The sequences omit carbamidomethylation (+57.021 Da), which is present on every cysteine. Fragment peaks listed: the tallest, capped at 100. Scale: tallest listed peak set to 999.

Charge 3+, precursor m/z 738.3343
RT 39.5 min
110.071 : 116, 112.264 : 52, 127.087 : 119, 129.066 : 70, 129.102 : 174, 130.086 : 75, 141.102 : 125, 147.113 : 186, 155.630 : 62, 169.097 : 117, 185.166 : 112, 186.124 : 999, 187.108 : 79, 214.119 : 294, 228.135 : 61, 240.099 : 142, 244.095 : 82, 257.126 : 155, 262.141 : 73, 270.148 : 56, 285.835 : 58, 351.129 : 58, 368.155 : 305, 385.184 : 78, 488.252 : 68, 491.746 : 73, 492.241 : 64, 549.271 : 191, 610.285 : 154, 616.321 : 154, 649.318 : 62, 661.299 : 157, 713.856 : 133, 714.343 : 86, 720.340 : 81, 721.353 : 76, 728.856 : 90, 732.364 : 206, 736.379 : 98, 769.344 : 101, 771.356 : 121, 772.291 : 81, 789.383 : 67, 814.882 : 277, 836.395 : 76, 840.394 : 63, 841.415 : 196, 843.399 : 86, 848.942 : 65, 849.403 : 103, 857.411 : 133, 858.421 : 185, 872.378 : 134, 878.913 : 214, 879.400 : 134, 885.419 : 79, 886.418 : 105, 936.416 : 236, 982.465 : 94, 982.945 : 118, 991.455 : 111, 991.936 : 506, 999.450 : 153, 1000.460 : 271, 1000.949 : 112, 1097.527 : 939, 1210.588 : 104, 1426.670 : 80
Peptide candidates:
  NVQDGASDSEIPKFDGAGYDK - almost certain, 99%
Modifications: none
Theoretical neutral mass: 2211.9920 Da
Bonds covered: 13 of 20
Taxon: Mus musculus
Stretches of unproven order: N1-V2, G5-A6, S9-E10, F14-D15, G16-Y19
What each peak is:
- 129.07: internal GA
- 129.10: y1-H2O
- 130.09: y1-NH3
- 147.11: y1
- 186.12: a2
- 214.12: b2
- 228.14: internal VQ
- 244.10: internal QD
- 262.14: y2
- 488.25: internal PKFD
- 549.27: y10++
- 610.29: y6
- 713.86: y13++
- 771.36: y14++
- 814.88: y15++
- 872.38: y8
- 878.91: y17++
- 936.42: y18++
- 982.47: y9-H2O
- 991.46: y19-H2O++
- 991.94: y19-NH3++
- 1000.46: y9
- 1097.53: y10
- 1210.59: y11
- 1426.67: y13

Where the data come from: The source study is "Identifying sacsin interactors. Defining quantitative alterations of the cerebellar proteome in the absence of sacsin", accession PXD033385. The study covers Homo sapiens and Mus musculus. The digesting enzyme was trypsin. For these spectra the fragmentation method was HCD.